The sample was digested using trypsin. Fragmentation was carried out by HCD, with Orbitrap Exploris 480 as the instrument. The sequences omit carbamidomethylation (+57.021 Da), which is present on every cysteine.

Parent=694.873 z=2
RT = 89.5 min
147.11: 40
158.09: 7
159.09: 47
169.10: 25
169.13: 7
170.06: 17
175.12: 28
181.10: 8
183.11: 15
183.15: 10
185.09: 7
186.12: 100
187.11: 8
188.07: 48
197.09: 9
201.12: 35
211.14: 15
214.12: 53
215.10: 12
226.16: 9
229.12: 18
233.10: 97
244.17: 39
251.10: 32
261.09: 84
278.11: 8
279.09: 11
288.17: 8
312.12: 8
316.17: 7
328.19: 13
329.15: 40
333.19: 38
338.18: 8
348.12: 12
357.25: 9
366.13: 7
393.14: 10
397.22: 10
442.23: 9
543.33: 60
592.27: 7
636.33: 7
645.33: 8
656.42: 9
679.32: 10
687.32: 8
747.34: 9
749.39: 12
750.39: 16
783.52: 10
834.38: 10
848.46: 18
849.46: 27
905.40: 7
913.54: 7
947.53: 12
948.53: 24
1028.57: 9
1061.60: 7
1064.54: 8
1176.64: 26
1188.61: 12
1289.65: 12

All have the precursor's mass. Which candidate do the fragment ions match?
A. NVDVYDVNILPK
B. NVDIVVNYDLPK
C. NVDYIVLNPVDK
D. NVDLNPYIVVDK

Answer: B
The b and y ion matches total 5 for A, 9 for B, 3 for C and 5 for D.

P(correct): 99%
Interpreted peaks:
y1: 147.11
a2: 186.12
b2-NH3: 197.09
b2: 214.12
y2-H2O: 226.16
y2: 244.17
b3-NH3: 312.12
VDI internal: 328.19
b3: 329.15
y3: 357.25
NYD internal: 393.14
b4: 442.23
y6: 749.39
y7: 848.46
y8: 947.53